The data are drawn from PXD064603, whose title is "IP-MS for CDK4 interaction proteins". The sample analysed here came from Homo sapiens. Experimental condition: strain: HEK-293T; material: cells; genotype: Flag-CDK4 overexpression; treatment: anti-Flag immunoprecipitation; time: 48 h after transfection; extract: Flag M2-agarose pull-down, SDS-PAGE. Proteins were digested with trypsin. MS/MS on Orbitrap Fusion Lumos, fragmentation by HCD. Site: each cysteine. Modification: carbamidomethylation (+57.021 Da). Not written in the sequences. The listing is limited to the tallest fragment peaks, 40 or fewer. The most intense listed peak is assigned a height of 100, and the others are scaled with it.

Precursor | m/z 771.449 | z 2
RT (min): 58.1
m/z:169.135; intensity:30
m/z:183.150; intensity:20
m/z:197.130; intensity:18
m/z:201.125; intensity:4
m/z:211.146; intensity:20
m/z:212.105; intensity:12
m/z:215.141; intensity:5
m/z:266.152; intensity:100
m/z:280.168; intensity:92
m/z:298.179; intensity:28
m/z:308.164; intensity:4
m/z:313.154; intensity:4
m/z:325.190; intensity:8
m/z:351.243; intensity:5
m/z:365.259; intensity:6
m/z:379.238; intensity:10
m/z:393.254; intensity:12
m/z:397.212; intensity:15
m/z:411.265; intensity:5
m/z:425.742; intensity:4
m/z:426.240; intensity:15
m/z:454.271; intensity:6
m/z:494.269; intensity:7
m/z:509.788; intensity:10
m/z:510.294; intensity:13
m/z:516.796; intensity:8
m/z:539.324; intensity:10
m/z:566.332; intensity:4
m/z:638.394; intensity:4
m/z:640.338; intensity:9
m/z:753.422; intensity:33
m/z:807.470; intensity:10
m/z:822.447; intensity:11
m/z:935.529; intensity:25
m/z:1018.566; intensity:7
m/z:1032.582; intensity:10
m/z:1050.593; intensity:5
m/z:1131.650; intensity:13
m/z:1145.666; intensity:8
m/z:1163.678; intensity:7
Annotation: nothing assigned
Proposed sequence: unidentified
Precursor neutral mass: 1540.883 Da